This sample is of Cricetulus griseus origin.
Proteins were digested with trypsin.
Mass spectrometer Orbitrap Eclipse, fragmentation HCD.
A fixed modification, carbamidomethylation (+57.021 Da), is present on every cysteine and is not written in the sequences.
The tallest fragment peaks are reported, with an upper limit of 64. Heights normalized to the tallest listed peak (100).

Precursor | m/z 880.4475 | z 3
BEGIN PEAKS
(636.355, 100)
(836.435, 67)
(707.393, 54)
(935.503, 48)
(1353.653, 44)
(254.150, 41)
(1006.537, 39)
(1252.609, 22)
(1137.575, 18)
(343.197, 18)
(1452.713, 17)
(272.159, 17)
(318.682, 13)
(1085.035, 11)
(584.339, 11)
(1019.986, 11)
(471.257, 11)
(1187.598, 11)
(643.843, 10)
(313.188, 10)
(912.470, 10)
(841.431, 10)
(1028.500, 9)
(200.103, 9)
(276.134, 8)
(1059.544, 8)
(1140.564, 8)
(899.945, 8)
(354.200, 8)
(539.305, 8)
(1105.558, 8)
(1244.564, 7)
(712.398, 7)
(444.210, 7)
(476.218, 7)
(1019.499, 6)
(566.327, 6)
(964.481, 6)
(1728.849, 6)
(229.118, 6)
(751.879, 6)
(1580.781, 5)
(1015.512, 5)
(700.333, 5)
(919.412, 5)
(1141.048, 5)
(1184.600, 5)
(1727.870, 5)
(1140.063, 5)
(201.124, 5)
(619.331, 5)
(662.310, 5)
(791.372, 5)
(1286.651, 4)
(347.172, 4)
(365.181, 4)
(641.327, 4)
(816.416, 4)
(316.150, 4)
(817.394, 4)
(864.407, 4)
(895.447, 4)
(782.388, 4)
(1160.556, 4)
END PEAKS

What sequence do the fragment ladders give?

The precursor has m/z 880.4475 and charge 3+, which gives a neutral mass of 2638.321 Da.

y series (read from the C-terminus; start 19.018, water plus a proton):
y 539.305: +520.287 = an unresolved gap
y 636.355: +97.050 = P
y 707.393: +71.038 = A
y 836.435: +129.042 = E
y 935.503: +99.068 = V
y 1006.537: +71.034 = A
y 1137.575: +131.038 = M
y 1252.609: +115.034 = D
y 1353.653: +101.044 = T
y 1452.713: +99.060 = V
y 1580.781: +128.068 = Q
Delta (MH+ - last y): 1058.55 = an unresolved gap

The b series goes from the N-terminus, and its starting value is a proton (1.007):
b 272.159: +271.152 = an unresolved gap
b 343.197: +71.038 = A
b 471.257: +128.060 = Q
b 584.339: +113.082 = L/I
b 712.398: +128.059 = Q
b 841.431: +129.033 = E
b 912.470: +71.039 = A
b 1059.544: +147.074 = F
b 1187.598: +128.054 = Q
b 1286.651: +99.053 = V

That gives <271.152>AQLQEAFQVTDMAVEAP<520.287>; these steps do not settle the rest. L = Leu or Ile.

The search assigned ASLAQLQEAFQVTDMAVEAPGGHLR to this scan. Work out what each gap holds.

271.152 Da is ASL, whose residues add up to 271.153.
520.287 Da is GGHLR, whose residues add up to 520.287.
The whole peptide comes to 2638.317 Da, against 2638.321 measured.

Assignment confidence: near certain
Ion assignments:
ion	m/z
int. AQ	200.103
int. SL	201.124
int. VE	229.118
b3-H2O	254.150
b3	272.159
int. FQ	276.134
int. LAQ	313.188
int. VTD	316.150
y6(2+)	318.682
b4	343.197
int. AFQ	347.172
y7(2+)	354.200
int. QVTD	444.210
b5	471.257
y5	539.305
b6-H2O	566.327
b6	584.339
y6-NH3	619.331
y6	636.355
y7	707.393
b7	712.398
y15-NH3(2+)	782.388
y8	836.435
b8	841.431
b9-NH3	895.447
y17(2+)	899.945
b9	912.470
y9	935.503
y18(2+)	964.481
y10	1006.537
y19-H2O(2+)	1019.499
y19-NH3(2+)	1019.986
y19(2+)	1028.500
b10	1059.544
y20(2+)	1085.035
y11	1137.575
y21-H2O(2+)	1140.063
y21-NH3(2+)	1140.564
y22(2+)	1184.600
b11	1187.598
y12	1252.609
b12	1286.651
y13	1353.653
y14	1452.713
y15	1580.781
y16	1727.870